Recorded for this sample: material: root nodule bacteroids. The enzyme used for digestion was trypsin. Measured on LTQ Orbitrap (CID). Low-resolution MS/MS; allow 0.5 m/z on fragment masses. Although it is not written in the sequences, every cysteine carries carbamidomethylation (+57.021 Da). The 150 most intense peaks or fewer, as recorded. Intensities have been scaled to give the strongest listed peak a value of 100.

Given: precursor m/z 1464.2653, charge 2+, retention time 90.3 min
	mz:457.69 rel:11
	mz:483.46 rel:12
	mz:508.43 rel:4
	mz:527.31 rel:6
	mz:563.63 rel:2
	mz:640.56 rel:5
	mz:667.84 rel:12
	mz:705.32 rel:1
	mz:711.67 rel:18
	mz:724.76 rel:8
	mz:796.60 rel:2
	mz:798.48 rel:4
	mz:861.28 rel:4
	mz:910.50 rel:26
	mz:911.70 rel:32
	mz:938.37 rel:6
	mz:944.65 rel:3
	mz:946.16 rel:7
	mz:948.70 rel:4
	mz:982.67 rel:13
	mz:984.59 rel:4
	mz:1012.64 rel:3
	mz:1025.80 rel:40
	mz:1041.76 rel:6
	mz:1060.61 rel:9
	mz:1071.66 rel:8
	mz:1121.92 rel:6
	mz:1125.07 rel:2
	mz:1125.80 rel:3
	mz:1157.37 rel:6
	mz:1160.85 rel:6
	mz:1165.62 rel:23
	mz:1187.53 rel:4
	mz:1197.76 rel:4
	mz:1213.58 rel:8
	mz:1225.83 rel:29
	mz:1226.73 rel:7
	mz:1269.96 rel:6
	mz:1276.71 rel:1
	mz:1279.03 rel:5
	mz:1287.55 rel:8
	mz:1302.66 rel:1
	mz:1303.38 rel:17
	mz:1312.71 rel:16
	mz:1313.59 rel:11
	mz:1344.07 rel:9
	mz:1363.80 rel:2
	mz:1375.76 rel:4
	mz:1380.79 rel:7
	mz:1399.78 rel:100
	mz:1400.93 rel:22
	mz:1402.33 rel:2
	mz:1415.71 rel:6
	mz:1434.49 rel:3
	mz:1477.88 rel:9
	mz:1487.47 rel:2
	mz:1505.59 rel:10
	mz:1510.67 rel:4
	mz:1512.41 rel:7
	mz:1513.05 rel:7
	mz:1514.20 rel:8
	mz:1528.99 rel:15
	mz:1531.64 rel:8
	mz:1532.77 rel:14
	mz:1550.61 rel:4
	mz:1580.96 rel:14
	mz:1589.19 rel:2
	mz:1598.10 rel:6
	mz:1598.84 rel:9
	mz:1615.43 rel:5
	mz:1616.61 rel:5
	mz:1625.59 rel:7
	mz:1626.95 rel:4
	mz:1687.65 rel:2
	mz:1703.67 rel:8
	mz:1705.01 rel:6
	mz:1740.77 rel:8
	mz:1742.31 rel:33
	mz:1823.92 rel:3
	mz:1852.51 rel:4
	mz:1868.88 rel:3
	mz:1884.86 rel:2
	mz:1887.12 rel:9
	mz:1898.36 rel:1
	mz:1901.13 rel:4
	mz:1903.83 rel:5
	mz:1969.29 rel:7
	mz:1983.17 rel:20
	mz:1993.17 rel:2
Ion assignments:
- y5+, 527.31
- y6+ +L, 640.56
- y7+ +A, 711.67
- y9+ +AQ, 910.50
- y10+ +D, 1025.80
- y12+ +TV, 1225.83
- y13+ +S, 1312.71
- y14+ +S, 1399.78
- y15+ +I, 1513.05
- y22++, 1165.62
- y25++ +IQD, 1344.07
- b5+, 483.46
- b11+, 1187.53
- b12+ +D, 1302.66
- b13+ +I, 1415.71
- b14+ +I, 1528.99
- b10-H2O+, 1041.76
- b15-H2O+, 1598.10
- b15-NH3+, 1598.84
- y12+ 13C, 1226.73
- y13+ 13C, 1313.59
- y14+ 13C, 1400.93
- y15+ 13C, 1514.20
Possible peptides:
#1 AGLIQDSPNYQDIISSTVDAQALALAPR: 99%
Chemical formula: C127H207N35O44 | Calculated mass: 2926.5036 Da | Share of listed intensity explained: 47% | Cleavages seen: 14 of 27 | Observed mass: 2926.516 Da | Residues the ladder does not order: A1-L3, I4-Q5, S7-Q11, T17-V18, A20-Q21, A24-R28